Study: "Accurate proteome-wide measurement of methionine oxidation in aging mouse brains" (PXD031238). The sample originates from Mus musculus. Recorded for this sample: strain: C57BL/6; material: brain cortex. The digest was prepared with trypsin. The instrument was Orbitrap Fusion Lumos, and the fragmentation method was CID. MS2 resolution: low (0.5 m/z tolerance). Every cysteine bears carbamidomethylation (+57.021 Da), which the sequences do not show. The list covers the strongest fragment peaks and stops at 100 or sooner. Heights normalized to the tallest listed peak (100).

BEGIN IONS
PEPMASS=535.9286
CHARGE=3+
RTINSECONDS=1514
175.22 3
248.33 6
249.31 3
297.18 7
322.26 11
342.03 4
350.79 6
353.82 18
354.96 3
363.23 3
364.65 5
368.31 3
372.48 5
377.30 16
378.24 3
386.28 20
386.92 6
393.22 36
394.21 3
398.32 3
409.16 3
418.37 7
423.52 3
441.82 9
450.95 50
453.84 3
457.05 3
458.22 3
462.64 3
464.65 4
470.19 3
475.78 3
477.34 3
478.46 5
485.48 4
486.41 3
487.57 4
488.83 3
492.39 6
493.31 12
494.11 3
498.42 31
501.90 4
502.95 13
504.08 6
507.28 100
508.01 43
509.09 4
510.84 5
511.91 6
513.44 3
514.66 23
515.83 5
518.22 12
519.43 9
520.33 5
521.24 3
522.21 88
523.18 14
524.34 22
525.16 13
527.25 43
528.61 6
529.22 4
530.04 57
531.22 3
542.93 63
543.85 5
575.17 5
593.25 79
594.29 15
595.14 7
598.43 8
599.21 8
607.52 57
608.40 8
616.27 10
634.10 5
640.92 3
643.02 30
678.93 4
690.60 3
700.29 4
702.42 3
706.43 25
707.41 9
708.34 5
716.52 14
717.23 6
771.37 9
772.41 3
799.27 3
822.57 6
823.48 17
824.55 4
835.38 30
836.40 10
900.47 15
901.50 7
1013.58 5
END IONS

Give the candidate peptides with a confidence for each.
TPRPM[+15.9949]TAELAEAM[+15.9949]R
Est. probability: 99%
Next best: nothing close

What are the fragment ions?
y1 at 175.22, y2 at 322.26, y6^2 at 353.82, b7-H2O^2 at 377.30, b7^2 at 386.28, y3 at 393.22, y3+i at 394.21, b8-H2O^2 at 441.82, b8^2 at 450.95, y8^2 at 453.84, b9-H2O^2 at 498.42, b9^2 at 507.28, y4 at 522.21, y4+i at 523.18, prec-H2O^3 at 530.04, b10^2 at 542.93, y5 at 593.25, y5+i at 594.29, b5 at 599.21, b11^2 at 607.52, b12^2 at 643.02, b6 at 700.29, y6 at 706.43, y6+i at 707.41, b13^2 at 716.52, b7 at 771.37, b7+i at 772.41, y7 at 835.38, y7+i at 836.40, b8 at 900.47, b8+i at 901.50, b9 at 1013.58